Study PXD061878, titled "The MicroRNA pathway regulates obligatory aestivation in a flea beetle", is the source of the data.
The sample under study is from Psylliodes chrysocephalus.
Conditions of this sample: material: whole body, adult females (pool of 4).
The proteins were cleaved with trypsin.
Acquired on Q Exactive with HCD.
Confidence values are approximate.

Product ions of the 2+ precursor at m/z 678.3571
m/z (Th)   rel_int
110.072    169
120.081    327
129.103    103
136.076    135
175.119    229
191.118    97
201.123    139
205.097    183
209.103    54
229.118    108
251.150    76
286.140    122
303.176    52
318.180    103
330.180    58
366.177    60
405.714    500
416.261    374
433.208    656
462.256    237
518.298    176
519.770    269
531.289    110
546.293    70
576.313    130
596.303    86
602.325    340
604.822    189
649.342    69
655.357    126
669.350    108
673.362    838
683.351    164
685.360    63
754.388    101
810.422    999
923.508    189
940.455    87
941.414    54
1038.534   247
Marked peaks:
175.119 y1
303.176 y2
416.261 y3
531.289 y4
602.325 y5
673.362 y6
810.422 y7
405.714 y7^2
923.508 y8
462.256 y8^2
1038.534 y9
519.770 y9^2
576.313 y10^2
604.822 y11^2
205.097 b2
318.180 b3
433.208 b4
546.293 b5
683.351 b6
754.388 b7
940.455 b9
655.357 y6-H2O
596.303 y11-NH3^2
518.298 a5
669.350 prec-H2O^2
201.123 int. ID-CO
209.103 int. HA
229.118 int. ID
251.150 int. IH
286.140 int. GID
366.177 int. DIH
110.072 imm H
120.081 imm F
Peptide: FGIDIHAADIQR (very high)
PTMs: none
Calculated monoisotopic mass: 1354.6993 Da
Error: +0.2 ppm
Intensity explained: 93%
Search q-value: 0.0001
Organism: Psylliodes chrysocephalus
Neutral mass: 1354.700 Da
Stretches of unproven order: none